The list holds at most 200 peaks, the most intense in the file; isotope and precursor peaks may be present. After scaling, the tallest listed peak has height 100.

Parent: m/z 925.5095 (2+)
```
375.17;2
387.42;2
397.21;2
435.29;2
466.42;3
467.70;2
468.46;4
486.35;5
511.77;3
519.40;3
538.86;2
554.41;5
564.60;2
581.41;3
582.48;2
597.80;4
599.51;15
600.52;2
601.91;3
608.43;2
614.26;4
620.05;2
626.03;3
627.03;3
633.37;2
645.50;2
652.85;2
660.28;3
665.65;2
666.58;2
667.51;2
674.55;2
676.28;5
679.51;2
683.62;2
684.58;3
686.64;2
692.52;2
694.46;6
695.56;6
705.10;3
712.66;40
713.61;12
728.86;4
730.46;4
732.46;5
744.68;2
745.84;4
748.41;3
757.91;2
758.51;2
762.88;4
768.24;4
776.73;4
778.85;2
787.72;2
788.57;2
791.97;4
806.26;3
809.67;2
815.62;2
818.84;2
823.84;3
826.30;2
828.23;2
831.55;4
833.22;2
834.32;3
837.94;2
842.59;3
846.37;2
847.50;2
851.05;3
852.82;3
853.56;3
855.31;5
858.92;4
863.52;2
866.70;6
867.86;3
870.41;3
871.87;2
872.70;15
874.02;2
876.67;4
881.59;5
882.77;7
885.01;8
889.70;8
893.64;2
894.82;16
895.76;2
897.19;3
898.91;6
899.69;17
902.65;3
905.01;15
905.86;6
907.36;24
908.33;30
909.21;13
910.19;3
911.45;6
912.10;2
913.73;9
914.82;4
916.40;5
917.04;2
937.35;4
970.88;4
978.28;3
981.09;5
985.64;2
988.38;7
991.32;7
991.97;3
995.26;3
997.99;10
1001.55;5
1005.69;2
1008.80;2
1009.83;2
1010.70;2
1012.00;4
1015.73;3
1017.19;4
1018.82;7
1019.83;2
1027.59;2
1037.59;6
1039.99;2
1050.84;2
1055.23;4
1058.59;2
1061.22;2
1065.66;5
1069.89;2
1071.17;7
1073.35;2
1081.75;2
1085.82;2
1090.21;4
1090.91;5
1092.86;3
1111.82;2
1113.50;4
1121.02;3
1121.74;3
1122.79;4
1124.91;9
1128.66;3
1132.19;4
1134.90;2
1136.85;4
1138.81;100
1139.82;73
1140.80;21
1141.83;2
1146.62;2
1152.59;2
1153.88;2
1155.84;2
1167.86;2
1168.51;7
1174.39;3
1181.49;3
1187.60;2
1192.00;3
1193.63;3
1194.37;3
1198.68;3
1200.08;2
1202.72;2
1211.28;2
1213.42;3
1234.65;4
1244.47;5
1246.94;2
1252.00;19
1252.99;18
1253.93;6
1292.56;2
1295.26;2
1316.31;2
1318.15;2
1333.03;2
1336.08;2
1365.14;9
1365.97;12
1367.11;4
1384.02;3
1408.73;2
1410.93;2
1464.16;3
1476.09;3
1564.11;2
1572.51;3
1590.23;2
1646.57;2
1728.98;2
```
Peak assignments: 468.46 b5-18, 599.51 b6, 600.52 b6 13C, 712.66 b7, 713.61 b7 13C, 894.82 a9, 1069.89 b10, 1121.74 y9-17, 1138.81 y9, 1139.82 y9 13C, 1252.00 y10, 1252.99 y10 13C, 1365.14 y11
Top hit: DSIAVLLPIFENYLSR [0.90]
Mods: none | Formula: C86H136N20O25 | Monoisotopic mass: 1848.9985 Da | Mass error: +3.2 ppm | Bonds covered: 4 of 15 | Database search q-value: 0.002 | Order not shown by the fragments: D1-V5, P8-F10, E11-R16

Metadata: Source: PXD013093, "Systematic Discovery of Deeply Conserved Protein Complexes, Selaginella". Source species: Selaginella moellendorffii. Sample details: run type: fraction series; material: green tissue; extract: native protein extract, size exclusion chromatography; fraction: SEC fraction 05. The protease here was trypsin. Spectra from Orbitrap Fusion Lumos. Fragment m/z values are accurate only to about 0.5.